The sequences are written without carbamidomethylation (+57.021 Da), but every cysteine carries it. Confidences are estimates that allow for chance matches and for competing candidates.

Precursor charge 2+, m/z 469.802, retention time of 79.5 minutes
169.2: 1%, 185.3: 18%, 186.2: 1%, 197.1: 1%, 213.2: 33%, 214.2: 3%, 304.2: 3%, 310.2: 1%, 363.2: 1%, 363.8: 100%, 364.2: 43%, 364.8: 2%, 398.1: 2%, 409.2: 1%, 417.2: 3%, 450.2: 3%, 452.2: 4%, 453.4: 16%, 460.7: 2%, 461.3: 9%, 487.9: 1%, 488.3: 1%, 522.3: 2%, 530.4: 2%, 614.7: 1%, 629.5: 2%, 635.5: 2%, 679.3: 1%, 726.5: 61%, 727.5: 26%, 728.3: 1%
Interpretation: VLPVLLER
Match confidence: very strong
Theoretical neutral mass: 937.5961 Da | Intensity explained: 71% | Backbone bonds with an ion: 4 of 7 | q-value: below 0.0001 | Source protein: TATA-binding protein interacting (TIP20) domain-containing protein (AB1Y20_016673, A0AB34IEE8) | Location: 610-617 | Taxon: Prymnesium parvum | Neutral mass: 937.589 Da | Order not shown by the fragments: V1-L2, P3-V4, E7-R8
Interpreted peaks: 304.2 is y2 | 417.2 is y3 | 530.4 is y4 | 726.5 is y6 | 363.8 is y6^2+ | 213.2 is b2 | 635.5 is b6 | 185.3 is a2 | 727.5 is y6 isotope

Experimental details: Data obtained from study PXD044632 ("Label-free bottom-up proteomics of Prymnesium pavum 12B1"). organism=Prymnesium parvum. Experimental condition: strain: 12B1; material: lyophilized cell pellet; extract: tryptic peptides (urea/SDS lysate). Digestion enzyme: trypsin. Acquisition: CID on Orbitrap Fusion. Fragment tolerance: 0.5 m/z.